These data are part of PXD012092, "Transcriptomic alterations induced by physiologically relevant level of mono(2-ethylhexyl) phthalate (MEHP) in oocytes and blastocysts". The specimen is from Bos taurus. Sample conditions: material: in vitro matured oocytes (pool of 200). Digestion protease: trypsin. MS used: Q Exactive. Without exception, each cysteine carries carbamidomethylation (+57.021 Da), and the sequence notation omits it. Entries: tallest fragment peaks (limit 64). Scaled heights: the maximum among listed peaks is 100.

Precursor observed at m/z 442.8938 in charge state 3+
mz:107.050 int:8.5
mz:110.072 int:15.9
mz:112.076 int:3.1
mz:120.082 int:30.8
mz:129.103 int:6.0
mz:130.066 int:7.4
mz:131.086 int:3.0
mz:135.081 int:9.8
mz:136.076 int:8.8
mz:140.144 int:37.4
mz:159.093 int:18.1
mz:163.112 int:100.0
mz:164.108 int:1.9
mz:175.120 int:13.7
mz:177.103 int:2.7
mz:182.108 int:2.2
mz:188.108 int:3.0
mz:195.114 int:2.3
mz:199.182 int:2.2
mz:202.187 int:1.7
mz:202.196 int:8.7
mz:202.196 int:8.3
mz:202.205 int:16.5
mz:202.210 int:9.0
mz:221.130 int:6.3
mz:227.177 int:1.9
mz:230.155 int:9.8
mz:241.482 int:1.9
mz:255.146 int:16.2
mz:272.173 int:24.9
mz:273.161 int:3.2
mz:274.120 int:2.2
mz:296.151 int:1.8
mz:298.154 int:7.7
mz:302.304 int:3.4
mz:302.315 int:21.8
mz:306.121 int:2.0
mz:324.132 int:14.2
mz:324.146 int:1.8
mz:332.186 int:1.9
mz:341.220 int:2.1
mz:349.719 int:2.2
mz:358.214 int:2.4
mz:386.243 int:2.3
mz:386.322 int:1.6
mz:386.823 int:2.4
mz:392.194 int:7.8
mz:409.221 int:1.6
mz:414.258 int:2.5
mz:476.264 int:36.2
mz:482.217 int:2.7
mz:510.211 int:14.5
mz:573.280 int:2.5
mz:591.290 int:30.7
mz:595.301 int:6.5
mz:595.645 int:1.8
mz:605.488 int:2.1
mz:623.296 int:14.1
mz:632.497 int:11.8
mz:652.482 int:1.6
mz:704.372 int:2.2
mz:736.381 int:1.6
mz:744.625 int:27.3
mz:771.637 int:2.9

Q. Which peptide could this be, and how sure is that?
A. GEHWLLDGFPR
P(correct): 99%

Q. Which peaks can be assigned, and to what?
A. y4 at 476.264 | Imm-F at 120.082 | y5 at 591.290 | y2 at 272.173 | Imm-W at 159.093 | y2-17 at 255.146 | Imm-H at 110.072 | b4 at 510.211 | b3 at 324.132 | b5 at 623.296 | y1 at 175.120 | a5 at 595.301 | a4 at 482.217 | y5-18 at 573.280 | y6 at 704.372 | b3-18 at 306.121 | y5^2+ at 296.151 | b6 at 736.381

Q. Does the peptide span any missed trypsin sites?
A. No missed sites.

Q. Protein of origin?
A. Adenylate kinase 4, mitochondrial (AK4, Q0VCP1), residues 82 to 92.

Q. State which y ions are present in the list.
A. y1, y2, y4, y5 and y6.

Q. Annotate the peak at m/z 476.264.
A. At m/z 476.264 the ion is y4, which denotes the last 4 residues (GFPR), charge 1+.